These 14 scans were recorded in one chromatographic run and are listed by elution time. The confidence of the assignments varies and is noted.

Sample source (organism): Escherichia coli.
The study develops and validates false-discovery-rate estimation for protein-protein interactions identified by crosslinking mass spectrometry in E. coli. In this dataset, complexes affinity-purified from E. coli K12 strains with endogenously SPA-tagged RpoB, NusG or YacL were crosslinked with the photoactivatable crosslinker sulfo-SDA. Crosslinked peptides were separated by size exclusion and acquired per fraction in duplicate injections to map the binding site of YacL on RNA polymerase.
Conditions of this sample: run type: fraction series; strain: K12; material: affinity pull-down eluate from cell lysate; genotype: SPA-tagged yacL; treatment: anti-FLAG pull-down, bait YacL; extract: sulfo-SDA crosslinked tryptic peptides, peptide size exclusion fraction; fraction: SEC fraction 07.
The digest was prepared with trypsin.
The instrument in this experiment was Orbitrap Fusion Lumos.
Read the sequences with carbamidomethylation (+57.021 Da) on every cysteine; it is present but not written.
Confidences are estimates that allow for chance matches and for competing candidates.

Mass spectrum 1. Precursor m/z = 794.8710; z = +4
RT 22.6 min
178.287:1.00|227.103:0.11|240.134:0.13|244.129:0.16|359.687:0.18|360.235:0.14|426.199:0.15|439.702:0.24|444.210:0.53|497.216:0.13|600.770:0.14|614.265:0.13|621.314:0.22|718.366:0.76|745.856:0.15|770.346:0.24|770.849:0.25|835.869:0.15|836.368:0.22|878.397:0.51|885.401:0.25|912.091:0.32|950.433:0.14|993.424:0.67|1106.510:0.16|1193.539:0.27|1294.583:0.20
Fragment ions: y3+ at 360.24, y5+ at 621.31, y6+ at 718.37, y6++ at 359.69, y7+ at 878.40, y7++ at 439.70, y8+ at 993.42, y8++ at 497.22, y9+ at 1106.51, y10+ at 1193.54, y11+ at 1294.58, b4+ at 444.21, b11++ at 600.77, b14++ at 770.35, b15++ at 835.87, b16++ at 885.40, b4-H2O+ at 426.20, internal PE at 227.10, internal KD at 244.13, b14++ isotope at 770.85, b15++ isotope at 836.37
Sequence: AEKDPEEGGMRPNQMVLTSIDCPTCGRK (0.90)
Formula: C128H214N40O46S4 | Precursor mass error: +0.9 ppm | Residues the ladder does not order: A1-D4, P5-R11, P12-Q14, T24-C25, G26-K28

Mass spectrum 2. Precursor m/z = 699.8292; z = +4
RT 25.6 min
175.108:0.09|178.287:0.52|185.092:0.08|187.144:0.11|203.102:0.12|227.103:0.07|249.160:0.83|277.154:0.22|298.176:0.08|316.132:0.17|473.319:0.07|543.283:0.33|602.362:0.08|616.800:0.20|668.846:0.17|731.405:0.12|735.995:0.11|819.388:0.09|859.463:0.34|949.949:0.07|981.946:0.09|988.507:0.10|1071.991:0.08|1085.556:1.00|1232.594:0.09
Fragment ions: none
Sequence: no confident match

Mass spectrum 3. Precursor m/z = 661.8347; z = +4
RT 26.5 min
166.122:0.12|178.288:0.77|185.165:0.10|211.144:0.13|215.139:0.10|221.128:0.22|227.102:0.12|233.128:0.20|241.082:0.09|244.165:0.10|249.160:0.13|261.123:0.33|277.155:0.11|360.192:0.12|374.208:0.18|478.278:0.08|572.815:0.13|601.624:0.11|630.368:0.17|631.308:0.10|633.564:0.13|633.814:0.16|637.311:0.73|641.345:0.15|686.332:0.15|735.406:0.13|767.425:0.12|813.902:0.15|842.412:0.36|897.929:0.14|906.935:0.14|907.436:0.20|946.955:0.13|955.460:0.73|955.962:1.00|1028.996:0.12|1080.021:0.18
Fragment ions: y5+ at 630.37, y6+ at 767.43, y9++ at 572.82, y10++ at 641.35, y13++ at 813.90, y14++ at 842.41, y15++ at 906.94, y16++ at 955.46, y16+++ at 637.31, y17++ at 1029.00, y17+++ at 686.33, y21++++ at 633.56, b2+ at 211.14, b3+ at 374.21, b6+ at 735.41, y15-H2O++ at 897.93, y16-NH3++ at 946.96, internal IT at 215.14, internal PE at 227.10, internal PY-CO at 233.13, internal YI-CO at 249.16, internal PY at 261.12, internal YI at 277.16, y21++++ isotope at 633.81, y15++ isotope at 907.44, y16++ isotope at 955.96
Sequence: LPYITFPEGSEEHTYLHAQRQK (0.99)
Formula: C120H178N32O36 | Precursor mass error: +0.6 ppm | Residues the ladder does not order: I4-T5, S10-E12, T14-L16, A18-K22

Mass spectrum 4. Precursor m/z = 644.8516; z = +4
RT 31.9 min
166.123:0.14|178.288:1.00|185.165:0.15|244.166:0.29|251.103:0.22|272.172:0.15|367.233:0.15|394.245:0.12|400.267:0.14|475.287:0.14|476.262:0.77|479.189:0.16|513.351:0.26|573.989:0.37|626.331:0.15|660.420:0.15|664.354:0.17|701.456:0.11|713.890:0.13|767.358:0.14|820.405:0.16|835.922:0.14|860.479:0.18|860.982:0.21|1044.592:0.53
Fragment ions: none
Sequence: no confident match

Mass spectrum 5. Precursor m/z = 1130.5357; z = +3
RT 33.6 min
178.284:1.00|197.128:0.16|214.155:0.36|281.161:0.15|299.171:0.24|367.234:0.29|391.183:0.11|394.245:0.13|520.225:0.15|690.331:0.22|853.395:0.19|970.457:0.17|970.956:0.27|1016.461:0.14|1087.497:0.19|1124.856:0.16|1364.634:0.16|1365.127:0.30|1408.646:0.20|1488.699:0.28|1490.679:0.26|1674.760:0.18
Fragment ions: y3+ at 391.18, y4+ at 520.23, y5+ at 690.33, y6+ at 853.40, y7+ at 1016.46, y8+ at 1087.50, y15++ at 970.46, y22++ at 1364.63, b3+ at 299.17, b3-H2O+ at 281.16, b4-H2O+ at 394.25, a2+ at 214.16, precursor-NH3+++ at 1124.86, y15++ isotope at 970.96, y22++ isotope at 1365.13
Sequence: QIGIYSPNGQQYTPQDREQVAYYK[Acetyl]EDEK (0.90)
Formula: C149H221N39O52 | Precursor mass error: +0.1 ppm | Residues the ladder does not order: Q1-G3, I4-S6, P7-T13, P14-V20, D26-K28

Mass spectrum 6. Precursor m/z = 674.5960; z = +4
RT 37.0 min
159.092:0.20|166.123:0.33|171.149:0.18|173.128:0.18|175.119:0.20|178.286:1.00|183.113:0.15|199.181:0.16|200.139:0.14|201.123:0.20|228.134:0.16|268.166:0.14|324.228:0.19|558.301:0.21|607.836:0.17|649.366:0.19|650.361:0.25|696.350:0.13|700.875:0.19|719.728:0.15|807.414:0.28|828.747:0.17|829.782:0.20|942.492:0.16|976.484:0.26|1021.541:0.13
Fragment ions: none
Sequence: no peptide assigned

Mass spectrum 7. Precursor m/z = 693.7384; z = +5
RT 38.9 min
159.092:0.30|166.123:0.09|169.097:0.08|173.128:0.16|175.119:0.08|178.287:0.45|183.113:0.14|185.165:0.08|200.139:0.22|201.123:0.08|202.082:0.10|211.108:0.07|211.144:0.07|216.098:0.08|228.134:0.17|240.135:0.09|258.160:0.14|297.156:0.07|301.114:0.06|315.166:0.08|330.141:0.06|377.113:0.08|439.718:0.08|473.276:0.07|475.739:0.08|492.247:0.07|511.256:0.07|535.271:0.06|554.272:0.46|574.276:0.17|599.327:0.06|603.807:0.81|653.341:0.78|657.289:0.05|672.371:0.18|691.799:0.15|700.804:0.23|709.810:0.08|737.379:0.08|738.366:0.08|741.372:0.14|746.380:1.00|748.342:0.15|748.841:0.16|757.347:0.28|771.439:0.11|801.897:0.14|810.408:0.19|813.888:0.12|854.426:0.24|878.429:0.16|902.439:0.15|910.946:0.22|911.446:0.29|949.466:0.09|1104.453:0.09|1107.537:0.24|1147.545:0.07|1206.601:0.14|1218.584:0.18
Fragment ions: none
Sequence: unassigned

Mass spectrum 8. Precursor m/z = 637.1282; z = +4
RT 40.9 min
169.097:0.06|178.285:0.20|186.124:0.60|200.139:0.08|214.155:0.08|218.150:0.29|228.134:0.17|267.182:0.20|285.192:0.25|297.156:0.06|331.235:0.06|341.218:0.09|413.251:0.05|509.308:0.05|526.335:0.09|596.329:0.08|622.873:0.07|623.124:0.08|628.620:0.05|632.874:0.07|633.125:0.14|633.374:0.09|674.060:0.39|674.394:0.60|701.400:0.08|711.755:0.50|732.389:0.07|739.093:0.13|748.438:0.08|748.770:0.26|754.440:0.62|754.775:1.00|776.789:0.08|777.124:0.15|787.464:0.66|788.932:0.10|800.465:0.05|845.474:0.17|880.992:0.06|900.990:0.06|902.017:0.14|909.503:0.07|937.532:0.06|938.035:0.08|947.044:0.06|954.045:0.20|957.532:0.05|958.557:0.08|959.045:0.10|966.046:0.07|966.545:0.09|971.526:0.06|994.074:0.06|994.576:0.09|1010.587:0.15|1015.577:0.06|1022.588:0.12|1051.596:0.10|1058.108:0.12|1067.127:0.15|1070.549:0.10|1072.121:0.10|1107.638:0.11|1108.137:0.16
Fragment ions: y2+ at 218.15, y3+ at 331.24, y18++ at 954.05, y19++ at 1010.59, y19+++ at 674.06, y20++ at 1067.13, y20+++ at 711.76, y21+++ at 754.44, y22+++ at 787.46, y23++++ at 622.87, b2+ at 186.12, b3+ at 285.19, b4+ at 413.25, b5+ at 526.34, b20++ at 1051.60, b20+++ at 701.40, b21++ at 1108.14, b21+++ at 739.09, b22+++ at 776.79, b23+++ at 800.47, y2-H2O+ at 200.14, b2-NH3+ at 169.10, b3-H2O+ at 267.18, b5-NH3+ at 509.31, precursor-NH3++++ at 632.87, internal VQ at 228.13, internal VQL at 341.22, y23++++ isotope at 623.12, precursor-NH3++++ isotope at 633.13, precursor-NH3++++ 2nd isotope at 633.37, y19+++ isotope at 674.39, y21+++ isotope at 754.78, b22+++ isotope at 777.12
Sequence: GKVQLLGSGSILRHVREAAEILAK (0.90)
Formula: C112H197N35O32 | Precursor mass error: -1.1 ppm | Residues the ladder does not order: G7-E20

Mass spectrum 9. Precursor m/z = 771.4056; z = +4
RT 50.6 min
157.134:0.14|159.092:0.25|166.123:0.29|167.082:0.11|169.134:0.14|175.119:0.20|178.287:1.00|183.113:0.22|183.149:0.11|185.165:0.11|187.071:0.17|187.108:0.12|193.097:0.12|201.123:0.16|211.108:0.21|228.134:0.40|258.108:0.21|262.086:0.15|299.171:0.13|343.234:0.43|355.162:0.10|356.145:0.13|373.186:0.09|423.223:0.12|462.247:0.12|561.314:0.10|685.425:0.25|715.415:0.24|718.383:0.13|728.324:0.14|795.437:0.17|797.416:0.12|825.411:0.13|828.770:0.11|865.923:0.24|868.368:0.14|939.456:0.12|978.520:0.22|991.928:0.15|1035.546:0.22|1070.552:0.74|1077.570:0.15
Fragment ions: none
Sequence: unassigned

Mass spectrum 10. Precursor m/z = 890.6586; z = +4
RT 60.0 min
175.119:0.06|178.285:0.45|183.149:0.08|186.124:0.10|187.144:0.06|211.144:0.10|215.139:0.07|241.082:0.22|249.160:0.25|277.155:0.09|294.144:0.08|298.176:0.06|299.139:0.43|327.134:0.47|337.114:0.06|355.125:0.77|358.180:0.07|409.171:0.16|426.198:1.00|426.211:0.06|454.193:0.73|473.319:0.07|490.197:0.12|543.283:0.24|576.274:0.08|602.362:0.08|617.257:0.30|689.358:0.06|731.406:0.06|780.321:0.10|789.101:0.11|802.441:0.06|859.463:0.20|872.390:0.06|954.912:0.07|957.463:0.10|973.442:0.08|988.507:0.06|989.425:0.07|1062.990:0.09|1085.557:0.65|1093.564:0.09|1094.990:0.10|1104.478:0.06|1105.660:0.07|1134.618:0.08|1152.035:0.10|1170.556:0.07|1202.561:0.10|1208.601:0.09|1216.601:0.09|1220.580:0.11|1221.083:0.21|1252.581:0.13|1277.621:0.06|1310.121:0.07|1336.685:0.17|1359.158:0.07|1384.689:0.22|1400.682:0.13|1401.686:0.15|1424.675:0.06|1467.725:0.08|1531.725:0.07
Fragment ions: y4+ at 473.32, y5+ at 602.36, y6+ at 731.41, y7+ at 802.44, y8+ at 859.46, y9+ at 988.51, y10+ at 1085.56, y10++ at 543.28, y11+ at 1216.60, y13+ at 1384.69, y14+ at 1531.73, y17++ at 973.44, y19++ at 1094.99, y22++ at 1252.58, b2+ at 241.08, b3+ at 355.13, b4+ at 454.19, b5+ at 617.26, b6+ at 780.32, y14-CH4SO+ at 1467.73, y19-CH4SO++ at 1062.99, y22-CH4SO++ at 1220.58, b3-H2O+ at 337.11, a3+ at 327.13, a4+ at 426.20, internal IT-CO at 187.14, internal IT at 215.14, internal YI-CO at 249.16, internal YI at 277.16, internal YYY at 490.20, y22-CH4SO++ isotope at 1221.08
Sequence: [Gln->pyro-Glu]-QENVYYYITTLNENYHM[Oxidation]PAMPEGAEEGIRK (0.90); [Gln->pyro-Glu]-QENVYYYITTLNENYHMPAM[Oxidation]PEGAEEGIRK (0.10)
Formula: C157H231N39O52S2 | Precursor mass error: -0.5 ppm | Residues the ladder does not order: Q1-E2, Y7-I8, T9-L11, N12-E13, N14-H16, P18-A19, G27-K30

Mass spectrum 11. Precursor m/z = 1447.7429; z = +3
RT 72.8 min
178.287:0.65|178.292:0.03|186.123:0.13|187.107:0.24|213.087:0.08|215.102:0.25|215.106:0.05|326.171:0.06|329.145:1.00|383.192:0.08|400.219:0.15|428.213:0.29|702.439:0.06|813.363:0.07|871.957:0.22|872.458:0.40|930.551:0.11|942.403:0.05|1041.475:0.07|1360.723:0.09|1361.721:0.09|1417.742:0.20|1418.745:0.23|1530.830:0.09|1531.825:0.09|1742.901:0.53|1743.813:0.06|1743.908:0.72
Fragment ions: none
Sequence: not identified

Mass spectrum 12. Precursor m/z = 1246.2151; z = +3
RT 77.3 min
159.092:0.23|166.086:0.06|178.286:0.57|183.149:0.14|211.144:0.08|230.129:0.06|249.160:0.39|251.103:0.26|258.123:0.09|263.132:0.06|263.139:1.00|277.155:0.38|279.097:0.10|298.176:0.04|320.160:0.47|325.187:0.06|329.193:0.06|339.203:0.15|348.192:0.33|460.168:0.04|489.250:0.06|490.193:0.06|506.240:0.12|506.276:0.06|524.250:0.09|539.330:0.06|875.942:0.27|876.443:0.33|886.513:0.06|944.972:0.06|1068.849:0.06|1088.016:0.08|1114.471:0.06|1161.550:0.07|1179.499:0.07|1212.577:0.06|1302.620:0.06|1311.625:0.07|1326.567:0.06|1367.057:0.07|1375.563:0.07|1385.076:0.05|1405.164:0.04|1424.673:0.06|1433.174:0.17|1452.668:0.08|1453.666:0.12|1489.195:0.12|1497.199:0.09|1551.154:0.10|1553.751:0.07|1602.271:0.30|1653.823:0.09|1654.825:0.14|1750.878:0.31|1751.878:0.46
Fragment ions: none
Sequence: not identified

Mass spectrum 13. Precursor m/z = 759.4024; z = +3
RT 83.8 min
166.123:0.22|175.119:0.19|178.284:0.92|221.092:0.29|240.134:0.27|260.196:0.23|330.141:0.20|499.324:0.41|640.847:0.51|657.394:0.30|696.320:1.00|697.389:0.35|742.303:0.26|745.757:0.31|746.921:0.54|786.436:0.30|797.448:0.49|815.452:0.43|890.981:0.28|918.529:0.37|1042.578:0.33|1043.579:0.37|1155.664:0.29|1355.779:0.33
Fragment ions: y1+ at 175.12, y6+ at 815.45, y8+ at 1042.58, y9+ at 1155.66, y11+ at 1355.78, b2+ at 221.09, y8+ isotope at 1043.58
Sequence: YGESEEILSLLNLYHNLLR (0.90)
Formula: C103H162N26O32 | Precursor mass error: +0.2 ppm | Residues the ladder does not order: Y1-G2, E3-L8, S9-L10, N12-L13, Y14-L18

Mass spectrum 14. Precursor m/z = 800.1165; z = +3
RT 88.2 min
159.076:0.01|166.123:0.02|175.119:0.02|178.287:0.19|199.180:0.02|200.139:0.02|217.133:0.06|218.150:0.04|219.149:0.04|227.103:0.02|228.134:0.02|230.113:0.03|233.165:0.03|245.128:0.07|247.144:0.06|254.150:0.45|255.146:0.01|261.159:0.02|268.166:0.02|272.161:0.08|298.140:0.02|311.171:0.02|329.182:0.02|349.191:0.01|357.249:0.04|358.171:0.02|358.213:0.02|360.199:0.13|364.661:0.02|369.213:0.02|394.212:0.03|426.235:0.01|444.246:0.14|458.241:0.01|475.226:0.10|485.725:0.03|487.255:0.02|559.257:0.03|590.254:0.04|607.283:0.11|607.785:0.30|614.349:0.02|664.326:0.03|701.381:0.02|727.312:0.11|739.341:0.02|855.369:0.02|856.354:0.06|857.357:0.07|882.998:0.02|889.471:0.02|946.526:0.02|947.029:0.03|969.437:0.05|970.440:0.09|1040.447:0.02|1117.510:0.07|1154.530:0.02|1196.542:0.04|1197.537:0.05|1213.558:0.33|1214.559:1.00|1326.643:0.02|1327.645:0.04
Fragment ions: none
Sequence: not identified